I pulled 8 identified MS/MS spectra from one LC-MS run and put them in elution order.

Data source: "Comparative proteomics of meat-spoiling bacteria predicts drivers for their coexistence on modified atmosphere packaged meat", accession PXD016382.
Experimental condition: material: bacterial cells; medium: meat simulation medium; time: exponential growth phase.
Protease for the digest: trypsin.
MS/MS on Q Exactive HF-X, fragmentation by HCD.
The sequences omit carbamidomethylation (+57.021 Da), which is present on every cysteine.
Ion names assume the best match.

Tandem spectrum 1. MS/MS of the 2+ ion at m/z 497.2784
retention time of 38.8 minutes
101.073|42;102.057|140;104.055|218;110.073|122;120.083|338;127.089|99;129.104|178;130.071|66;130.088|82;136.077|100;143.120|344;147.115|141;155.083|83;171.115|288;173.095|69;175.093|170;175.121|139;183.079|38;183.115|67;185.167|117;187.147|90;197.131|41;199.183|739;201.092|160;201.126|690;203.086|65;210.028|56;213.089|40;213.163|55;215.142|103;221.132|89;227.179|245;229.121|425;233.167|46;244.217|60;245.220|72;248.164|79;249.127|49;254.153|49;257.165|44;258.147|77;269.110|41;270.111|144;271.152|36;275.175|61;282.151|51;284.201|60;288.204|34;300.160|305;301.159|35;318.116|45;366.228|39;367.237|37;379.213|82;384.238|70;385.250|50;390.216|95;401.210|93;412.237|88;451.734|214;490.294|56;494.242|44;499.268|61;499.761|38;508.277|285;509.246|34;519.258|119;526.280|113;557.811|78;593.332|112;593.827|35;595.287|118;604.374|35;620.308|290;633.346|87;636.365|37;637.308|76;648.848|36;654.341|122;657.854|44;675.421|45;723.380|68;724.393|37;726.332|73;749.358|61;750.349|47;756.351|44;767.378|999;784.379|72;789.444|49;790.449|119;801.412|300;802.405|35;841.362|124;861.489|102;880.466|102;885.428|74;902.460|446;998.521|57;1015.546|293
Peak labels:
102.057  imm(E)
120.083  imm(F)
175.121  y_1+
199.183  a_2+
227.179  b_2+
271.152  y_2-H2O+
390.216  y_3+
519.258  y_4+
620.308  y_5+
750.349  y_6-NH3+
767.378  y_6+
802.405  b_7-NH3+
880.466  y_7+
Ranked matches:
- IIFTETNR (prob. 99%)

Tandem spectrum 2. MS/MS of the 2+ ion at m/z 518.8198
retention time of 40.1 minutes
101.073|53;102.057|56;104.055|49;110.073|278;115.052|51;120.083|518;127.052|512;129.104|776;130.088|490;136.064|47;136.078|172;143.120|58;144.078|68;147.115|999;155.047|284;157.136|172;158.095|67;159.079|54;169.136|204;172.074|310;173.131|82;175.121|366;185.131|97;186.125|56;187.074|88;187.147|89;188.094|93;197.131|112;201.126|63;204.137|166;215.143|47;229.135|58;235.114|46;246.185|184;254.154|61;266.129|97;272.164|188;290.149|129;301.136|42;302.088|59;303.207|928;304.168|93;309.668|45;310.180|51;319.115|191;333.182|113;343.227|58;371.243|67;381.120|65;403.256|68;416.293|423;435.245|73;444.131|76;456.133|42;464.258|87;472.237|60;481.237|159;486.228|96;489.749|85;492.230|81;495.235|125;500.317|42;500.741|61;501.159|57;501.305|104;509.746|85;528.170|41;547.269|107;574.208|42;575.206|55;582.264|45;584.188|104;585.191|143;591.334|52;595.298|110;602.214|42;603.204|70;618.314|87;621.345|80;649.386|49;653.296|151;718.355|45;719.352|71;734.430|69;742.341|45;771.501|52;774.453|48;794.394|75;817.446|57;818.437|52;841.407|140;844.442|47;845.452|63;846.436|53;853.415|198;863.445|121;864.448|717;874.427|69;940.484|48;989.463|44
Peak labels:
101.073  imm(Q)
102.057  imm(E)
110.073  imm(H)
129.104  y_1-H2O+
130.088  y_1-NH3+
147.115  y_1+
186.125  y_2-H2O+
204.137  y_2+
266.129  b_2+
303.207  y_3+
416.293  y_4+
621.345  b_5+
734.430  b_6+
771.501  y_7+
Ranked matches:
- HQIEILVGK (prob. 99%)

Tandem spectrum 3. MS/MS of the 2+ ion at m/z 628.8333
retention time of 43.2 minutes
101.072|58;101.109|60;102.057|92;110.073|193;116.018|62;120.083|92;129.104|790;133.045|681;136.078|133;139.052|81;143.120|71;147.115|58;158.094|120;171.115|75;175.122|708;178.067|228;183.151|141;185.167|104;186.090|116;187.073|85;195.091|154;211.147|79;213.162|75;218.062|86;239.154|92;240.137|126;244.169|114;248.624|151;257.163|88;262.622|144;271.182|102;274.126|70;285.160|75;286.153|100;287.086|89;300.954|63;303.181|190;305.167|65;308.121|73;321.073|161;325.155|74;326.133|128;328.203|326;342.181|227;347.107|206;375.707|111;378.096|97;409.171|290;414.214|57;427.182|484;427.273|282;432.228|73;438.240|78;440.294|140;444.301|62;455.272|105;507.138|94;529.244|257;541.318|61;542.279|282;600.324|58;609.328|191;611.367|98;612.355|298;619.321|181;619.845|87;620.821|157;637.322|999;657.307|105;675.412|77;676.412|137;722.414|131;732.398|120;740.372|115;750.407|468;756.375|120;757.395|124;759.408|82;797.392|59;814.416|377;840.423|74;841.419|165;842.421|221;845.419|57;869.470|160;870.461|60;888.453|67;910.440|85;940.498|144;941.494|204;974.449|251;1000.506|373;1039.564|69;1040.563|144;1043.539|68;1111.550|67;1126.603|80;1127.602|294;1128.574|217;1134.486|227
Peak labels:
101.072  imm(Q)
101.109  a_1+
120.083  imm(F)
136.078  imm(Y)
158.094  y_1-NH3+
175.122  y_1+
239.154  b_2-H2O+
240.137  b_2-NH3+
257.163  b_2+
305.167  y_2-NH3+
542.279  y_4+
657.307  y_5+
756.375  y_6+
869.470  y_7+
1000.506  y_8+
1111.550  y_9-NH3+
1128.574  y_9+
Ranked matches:
- KQMLVDYGFR (prob. 90%)

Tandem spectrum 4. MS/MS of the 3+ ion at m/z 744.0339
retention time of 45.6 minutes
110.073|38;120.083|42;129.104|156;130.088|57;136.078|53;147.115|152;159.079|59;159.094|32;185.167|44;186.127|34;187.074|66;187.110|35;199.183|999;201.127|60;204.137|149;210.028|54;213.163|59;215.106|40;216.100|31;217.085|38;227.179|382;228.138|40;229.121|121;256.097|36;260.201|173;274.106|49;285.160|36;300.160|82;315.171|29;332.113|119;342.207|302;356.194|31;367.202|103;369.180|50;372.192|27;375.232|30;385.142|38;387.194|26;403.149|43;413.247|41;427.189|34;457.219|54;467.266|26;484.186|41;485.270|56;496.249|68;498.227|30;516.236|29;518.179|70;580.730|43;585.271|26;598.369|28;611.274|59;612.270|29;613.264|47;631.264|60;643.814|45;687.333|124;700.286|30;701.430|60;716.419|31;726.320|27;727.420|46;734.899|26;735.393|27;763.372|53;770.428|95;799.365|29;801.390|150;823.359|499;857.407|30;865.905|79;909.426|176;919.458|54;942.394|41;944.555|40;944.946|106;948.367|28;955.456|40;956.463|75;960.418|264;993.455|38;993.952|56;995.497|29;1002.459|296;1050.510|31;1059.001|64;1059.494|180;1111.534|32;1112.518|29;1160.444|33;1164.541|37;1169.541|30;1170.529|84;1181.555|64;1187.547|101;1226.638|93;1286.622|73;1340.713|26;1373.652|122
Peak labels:
110.073  imm(H)
129.104  y_1-H2O+
130.088  y_1-NH3+
136.078  imm(Y)
147.115  y_1+
159.079  int. AS
186.127  y_2-H2O+
187.074  int. DA
187.110  y_2-NH3+
199.183  a_2+
201.127  int. LS
204.137  y_2+
217.085  int. SE
227.179  b_2+
228.138  int. VQ
229.121  int. LD
256.097  int. DAS-H2O
274.106  int. DAS
300.160  int. LDA
315.171  int. SVQ
332.113  int. SED
342.207  b_3+
367.202  y_3+
387.194  int. LDAS
403.149  int. DASE
413.247  b_4+
496.249  y_4+
585.271  y_10-H2O++
611.274  y_5+
643.814  y_11++
687.333  y_12++
801.390  y_14++
823.359  y_7+
865.905  y_15++
909.426  y_16++
944.946  y_17++
960.418  y_8+
993.455  y_18-H2O++
993.952  y_18-NH3++
1002.459  y_18++
1059.001  y_19++
1059.494  y_9+
1169.541  y_10-H2O+
1170.529  y_10-NH3+
1187.547  y_10+
1286.622  y_11+
1373.652  y_12+
Ranked matches:
- ILDASEDLSVQVHPDDEYGK (prob. 99%)

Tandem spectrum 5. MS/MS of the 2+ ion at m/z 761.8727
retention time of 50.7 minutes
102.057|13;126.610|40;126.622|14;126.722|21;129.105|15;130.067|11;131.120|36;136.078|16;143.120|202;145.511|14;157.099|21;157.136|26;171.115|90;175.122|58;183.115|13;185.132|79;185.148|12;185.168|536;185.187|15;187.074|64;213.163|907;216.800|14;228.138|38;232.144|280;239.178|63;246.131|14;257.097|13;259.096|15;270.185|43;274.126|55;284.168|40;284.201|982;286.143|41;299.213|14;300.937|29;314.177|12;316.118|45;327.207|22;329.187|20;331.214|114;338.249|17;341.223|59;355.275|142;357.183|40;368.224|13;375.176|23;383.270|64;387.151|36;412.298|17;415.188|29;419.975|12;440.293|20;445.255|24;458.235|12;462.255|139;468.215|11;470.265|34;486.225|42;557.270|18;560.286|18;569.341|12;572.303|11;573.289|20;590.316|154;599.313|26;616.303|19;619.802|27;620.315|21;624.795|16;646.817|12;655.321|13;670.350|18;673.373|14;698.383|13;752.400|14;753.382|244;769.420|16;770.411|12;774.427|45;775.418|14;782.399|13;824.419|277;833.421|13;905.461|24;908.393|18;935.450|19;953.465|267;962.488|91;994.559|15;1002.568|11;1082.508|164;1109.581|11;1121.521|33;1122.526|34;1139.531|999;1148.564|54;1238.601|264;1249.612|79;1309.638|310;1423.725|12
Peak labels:
175.122  y_1+
246.131  a_2+
274.126  b_2+
375.176  b_3+
445.255  y_4+
560.286  y_5+
616.303  y_11-H2O++
673.373  y_6+
774.427  y_7+
905.461  y_8+
962.488  y_9+
1148.564  y_10+
1249.612  y_11+
Ranked matches:
- ICTWGMTLDQAAR (prob. 90%)
Further peaks fit a co-eluting peptide: VLAVGEEAYQMVGR, 2+, precursor 761.40. Ions: b_2+ 213.163, y_2+ 232.144, b_3+ 284.201, y_3+ 331.214, b_4+ 383.270, b_5+ 440.293, y_4+ 462.255, b_6+ 569.341, y_5+ 590.316, b_7+ 698.383, y_6+ 753.382, b_8+ 769.420, y_7+ 824.419, y_8+ 953.465, y_9+ 1082.508, y_10+ 1139.531, y_11+ 1238.601, y_12+ 1309.638

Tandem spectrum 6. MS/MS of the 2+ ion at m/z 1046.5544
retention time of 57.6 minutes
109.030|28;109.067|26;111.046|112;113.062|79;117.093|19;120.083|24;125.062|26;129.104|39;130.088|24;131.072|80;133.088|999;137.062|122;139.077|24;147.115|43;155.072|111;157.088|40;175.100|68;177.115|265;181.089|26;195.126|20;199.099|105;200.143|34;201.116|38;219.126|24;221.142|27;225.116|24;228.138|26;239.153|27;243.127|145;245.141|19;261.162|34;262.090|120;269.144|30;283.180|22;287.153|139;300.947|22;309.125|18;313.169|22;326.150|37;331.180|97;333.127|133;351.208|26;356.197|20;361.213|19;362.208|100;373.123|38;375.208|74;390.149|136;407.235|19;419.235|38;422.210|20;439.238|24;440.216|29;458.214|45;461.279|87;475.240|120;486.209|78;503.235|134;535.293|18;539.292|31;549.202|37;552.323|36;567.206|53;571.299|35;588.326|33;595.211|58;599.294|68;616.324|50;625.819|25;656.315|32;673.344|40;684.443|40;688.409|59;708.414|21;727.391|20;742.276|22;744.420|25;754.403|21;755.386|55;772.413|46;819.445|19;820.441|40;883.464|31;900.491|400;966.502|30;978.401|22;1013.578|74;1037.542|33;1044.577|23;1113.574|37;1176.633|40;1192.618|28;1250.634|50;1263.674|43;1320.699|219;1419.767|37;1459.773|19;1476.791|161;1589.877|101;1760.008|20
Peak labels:
129.104  y_1-H2O+
130.088  y_1-NH3+
147.115  y_1+
261.162  y_2+
262.090  b_2+
326.150  b_4-CH4SO+
333.127  b_3+
356.197  int. NAGI
362.208  y_3+
373.123  b_4-NH3+
390.149  b_4+
439.238  b_5-CH4SO+
461.279  y_4+
475.240  a_5+
486.209  b_5-NH3+
503.235  b_5+
539.292  int. PDNIV
552.323  b_6-CH4SO+
588.326  a_6+
599.294  b_6-NH3+
616.324  b_6+
656.315  b_7-NH3+
673.344  b_7+
688.409  y_6+
708.414  b_8-CH4SO+
744.420  a_8+
754.403  b_8-H2O+
755.386  b_8-NH3+
772.413  b_8+
883.464  y_8-NH3+
900.491  y_8+
1013.578  y_9+
1037.542  precursor-H2O++
1176.633  y_10+
1192.618  b_12+
1263.674  y_11+
1320.699  y_12+
1419.767  y_13+
1459.773  y_14-NH3+
1476.791  y_14+
1589.877  y_15+
Ranked matches:
- M(ox)NAGILGVGSYIPDNIVTNK (prob. 99%)

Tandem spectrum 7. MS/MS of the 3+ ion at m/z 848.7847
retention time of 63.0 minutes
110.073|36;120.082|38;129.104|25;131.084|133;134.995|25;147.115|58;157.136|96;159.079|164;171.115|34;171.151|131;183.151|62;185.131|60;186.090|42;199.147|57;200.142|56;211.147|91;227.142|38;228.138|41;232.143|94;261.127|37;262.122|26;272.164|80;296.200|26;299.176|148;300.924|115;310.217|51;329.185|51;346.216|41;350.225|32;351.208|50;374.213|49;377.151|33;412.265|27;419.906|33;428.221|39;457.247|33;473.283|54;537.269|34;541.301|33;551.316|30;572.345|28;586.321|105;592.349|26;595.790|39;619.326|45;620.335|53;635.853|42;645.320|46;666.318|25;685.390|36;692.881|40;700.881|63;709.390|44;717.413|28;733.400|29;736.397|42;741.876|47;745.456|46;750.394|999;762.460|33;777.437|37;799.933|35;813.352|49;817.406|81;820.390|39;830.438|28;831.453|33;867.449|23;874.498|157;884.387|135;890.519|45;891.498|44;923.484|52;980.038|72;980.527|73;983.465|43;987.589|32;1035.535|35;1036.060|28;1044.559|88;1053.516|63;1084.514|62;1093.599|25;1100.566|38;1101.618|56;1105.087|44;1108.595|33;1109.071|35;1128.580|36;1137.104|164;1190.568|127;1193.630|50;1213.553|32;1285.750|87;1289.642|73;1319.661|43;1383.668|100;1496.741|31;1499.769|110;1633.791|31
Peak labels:
110.073  imm(H)
120.082  imm(F)
129.104  y_1-H2O+
131.084  a_2+
147.115  y_1+
159.079  b_2+
272.164  b_3+
299.176  int. LGQ
329.185  b_4+
350.225  int. LVH
351.208  y_3+
428.221  int. LGQE
457.247  b_5+
537.269  y_5+
666.318  y_6+
813.352  y_7+
817.406  y_15++
820.390  y_8-CH4SO+
884.387  y_8+
923.484  y_17++
980.038  y_18++
983.465  y_9+
1035.535  y_19-H2O++
1044.559  y_19++
1084.514  y_10+
1105.087  y_21-CH4SO++
1108.595  y_20++
1128.580  y_21-NH3++
1137.104  y_21++
1193.630  y_22++
1213.553  y_11+
1319.661  y_13-CH4SO+
1383.668  y_13+
1496.741  y_14+
1633.791  y_15+
Ranked matches:
- SALGQEILVHIGLETVAM(ox)EGEGFK (prob. 99%)

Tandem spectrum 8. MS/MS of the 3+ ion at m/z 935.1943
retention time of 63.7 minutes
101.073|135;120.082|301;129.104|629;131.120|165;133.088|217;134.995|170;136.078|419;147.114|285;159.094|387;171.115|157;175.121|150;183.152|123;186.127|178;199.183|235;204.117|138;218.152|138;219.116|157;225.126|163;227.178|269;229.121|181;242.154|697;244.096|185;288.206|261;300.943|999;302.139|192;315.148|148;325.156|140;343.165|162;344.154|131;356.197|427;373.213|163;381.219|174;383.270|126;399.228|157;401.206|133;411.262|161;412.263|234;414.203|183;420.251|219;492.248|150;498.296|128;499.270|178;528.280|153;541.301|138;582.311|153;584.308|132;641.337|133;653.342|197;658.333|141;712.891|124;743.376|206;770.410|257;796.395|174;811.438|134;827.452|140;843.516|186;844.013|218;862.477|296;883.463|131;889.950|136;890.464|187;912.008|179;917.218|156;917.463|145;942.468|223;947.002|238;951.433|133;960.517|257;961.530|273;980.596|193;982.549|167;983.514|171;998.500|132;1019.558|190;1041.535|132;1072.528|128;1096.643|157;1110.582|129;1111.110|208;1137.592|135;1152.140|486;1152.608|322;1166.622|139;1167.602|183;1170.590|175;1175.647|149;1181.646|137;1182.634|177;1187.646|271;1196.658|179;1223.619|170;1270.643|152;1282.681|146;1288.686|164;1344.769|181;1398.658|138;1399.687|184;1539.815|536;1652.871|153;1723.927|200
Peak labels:
101.073  imm(Q)
129.104  y_1-H2O+
147.114  y_1+
225.126  b_2-NH3+
242.154  b_2+
356.197  b_3+
584.308  b_5+
641.337  b_6+
712.891  y_13++
883.463  b_8+
980.596  y_9+
982.549  b_9+
1152.608  b_11+
1166.622  y_22-NH3++
1196.658  y_11+
Ranked matches:
- IQNVEGLEVVAINDLTDASQLAHLLK (prob. 90%)